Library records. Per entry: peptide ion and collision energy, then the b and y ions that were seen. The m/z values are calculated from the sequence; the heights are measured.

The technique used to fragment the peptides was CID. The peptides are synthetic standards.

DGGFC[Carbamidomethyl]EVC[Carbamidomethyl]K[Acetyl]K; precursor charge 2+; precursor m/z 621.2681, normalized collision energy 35
230.077	13	b3
317.218	19	y2
377.146	16	b4
433.199	12	y6++
477.249	100	y3
506.733	28	y7++
535.244	25	y8++
537.176	15	b5
563.755	10	y9++
576.317	45	y4
666.219	16	b6
705.360	49	y5
765.287	45	b7
865.391	94	y6
925.318	16	b8
1012.459	4	y7
1069.480	2	y8
1095.423	27	b9

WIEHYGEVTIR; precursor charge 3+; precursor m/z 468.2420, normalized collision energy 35
175.119	4	y1
195.129	3	y3++
244.663	10	y4++
283.640	4	b4++
288.203	10	y2
300.171	10	b2
365.171	2	b5++
389.251	57	y3
393.682	2	b6++
419.227	25	y7++
458.203	11	b7++
487.756	4	y8++
488.319	36	y4
507.738	5	b8++
552.278	100	y9++
558.261	2	b9++
566.272	5	b4
608.820	73	y10++
617.362	9	y5
674.383	17	y6
729.336	1	b5
837.446	6	y7
915.400	5	b7

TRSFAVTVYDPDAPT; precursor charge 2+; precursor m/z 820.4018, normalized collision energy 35
288.155	3	y3
492.257	2	b4
500.235	37	y5
563.294	7	b5
615.262	24	y6
662.362	44	b6
676.828	1	b12++
712.346	22	b13++
760.873	9	b14++
763.410	17	b7
778.325	32	y7
862.478	54	b8
877.394	10	y8
978.441	31	y9
1025.542	54	b9
1077.510	4	y10
1140.568	70	b10
1148.547	2	y11
1352.648	8	b12
1423.685	100	b13

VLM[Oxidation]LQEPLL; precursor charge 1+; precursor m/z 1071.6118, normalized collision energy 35
342.239	2	y3
360.195	3	b3
471.281	11	y4
473.279	3	b4
599.340	4	y5
601.338	11	b5
712.424	13	y6
730.380	100	b6
827.433	3	b7
859.459	6	y7
940.517	38	b8

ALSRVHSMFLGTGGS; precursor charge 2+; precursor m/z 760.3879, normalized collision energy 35
272.160	1	b3
321.140	2	y4
376.214	2	b7++
378.162	9	y5
428.262	8	b4
441.734	5	b8++
491.246	13	y6
497.227	3	y10++
515.269	22	b9++
527.330	12	b5
546.761	1	y11++
571.811	17	b10++
600.321	17	b11++
624.811	3	y12++
638.314	17	y7
650.845	21	b12++
664.389	46	b6
668.327	8	y13++
679.356	24	b13++
707.867	100	b14++
724.869	8	y14++
751.421	37	b7
769.355	3	y8
856.387	11	y9
882.461	35	b8
993.446	11	y10
1029.530	36	b9
1092.514	2	y11
1142.614	54	b10
1199.635	9	b11
1300.683	1	b12
1335.647	2	y13